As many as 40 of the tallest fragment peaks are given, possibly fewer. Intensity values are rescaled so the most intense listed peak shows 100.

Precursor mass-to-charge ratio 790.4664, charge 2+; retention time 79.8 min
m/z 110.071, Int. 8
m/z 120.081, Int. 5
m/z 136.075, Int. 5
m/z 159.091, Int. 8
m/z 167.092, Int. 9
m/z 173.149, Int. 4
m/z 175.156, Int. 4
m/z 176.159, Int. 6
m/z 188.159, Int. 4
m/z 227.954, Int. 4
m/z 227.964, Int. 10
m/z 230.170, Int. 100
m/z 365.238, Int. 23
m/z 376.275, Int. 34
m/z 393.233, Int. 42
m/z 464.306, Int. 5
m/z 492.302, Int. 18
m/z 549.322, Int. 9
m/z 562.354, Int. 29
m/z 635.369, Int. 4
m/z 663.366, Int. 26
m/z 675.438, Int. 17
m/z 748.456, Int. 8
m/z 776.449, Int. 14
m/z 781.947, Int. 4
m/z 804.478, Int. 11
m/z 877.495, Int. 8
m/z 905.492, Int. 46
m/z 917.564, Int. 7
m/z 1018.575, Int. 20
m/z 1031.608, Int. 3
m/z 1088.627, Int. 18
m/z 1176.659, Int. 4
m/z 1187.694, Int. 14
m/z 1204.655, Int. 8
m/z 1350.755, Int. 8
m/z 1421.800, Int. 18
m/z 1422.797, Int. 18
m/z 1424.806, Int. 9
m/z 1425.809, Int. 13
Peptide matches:
1. (tmt)-YVGNLELWK(tmt) | near certain, 99%
Chemical formula: C70[13C]8H120N14[15N]2O18
Theoretical neutral mass: 1578.9176 Da
Error: +0.4 ppm
Bond coverage: 8 of 8
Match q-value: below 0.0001
Protein match: JIL-1 anchoring and stabilizing protein, isoform A (Jasper, Q9VAA9)
Stretches of unproven order: none
Interpreted peaks: 136.075 [Imm-Y] | 159.091 [Imm-W] | 230.170 [intact tag] | 365.238 [a1] | 376.275 [y1] | 393.233 [b1] | 464.306 [a2] | 492.302 [b2] | 549.322 [b3] | 562.354 [y2] | 635.369 [a4] | 663.366 [b4] | 675.438 [y3] | 748.456 [a5] | 776.449 [b5] | 781.947 [parent-NH3++] | 804.478 [y4] | 877.495 [a6] | 905.492 [b6] | 917.564 [y5] | 1018.575 [b7] | 1031.608 [y6] | 1088.627 [y7] | 1176.659 [a8] | 1187.694 [y8] | 1204.655 [b8]

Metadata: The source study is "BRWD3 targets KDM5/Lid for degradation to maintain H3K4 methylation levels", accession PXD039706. The sample originates from Drosophila melanogaster. The sample: material: embryos; time: 18-24 h after egg laying; extract: anti-HA immunoprecipitation; mixed conditions: BRWD3-HA IP and Oregon-R control IP, 3 replicates each. Digested with trypsin. Mass spectrometer: Orbitrap Fusion. Fragmentation method: HCD.